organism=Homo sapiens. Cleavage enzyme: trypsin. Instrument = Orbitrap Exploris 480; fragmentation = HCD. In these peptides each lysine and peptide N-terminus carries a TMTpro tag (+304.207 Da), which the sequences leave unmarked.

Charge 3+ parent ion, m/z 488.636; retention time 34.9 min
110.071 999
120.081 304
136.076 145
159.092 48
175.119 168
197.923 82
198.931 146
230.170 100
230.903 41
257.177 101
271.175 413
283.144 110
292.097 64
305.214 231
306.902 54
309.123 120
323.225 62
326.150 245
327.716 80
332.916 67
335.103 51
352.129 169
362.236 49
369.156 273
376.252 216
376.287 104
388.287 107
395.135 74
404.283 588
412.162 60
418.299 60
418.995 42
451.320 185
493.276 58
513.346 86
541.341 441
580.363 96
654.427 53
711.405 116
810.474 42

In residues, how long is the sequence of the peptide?
7 amino acid residues.

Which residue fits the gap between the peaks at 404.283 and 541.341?
Taking the difference yields 137.058, in agreement with histidine (H), residue mass 137.059.

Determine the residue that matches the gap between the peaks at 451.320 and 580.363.
The gap is 129.043, which matches glutamate (E), residue mass 129.043.

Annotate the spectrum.
mz,ion
110.07,immonium H
271.18,b(2)++
305.21,whole tag
327.72,b(3)++
376.29,a(1)
404.28,b(1)
451.32,y(1)
513.35,a(2)
541.34,b(2)
580.36,y(2)
654.43,b(3)
711.41,y(3)
810.47,y(4)

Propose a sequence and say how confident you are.
VHLVMEK [secure]

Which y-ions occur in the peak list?
y1, y2, y3 and y4.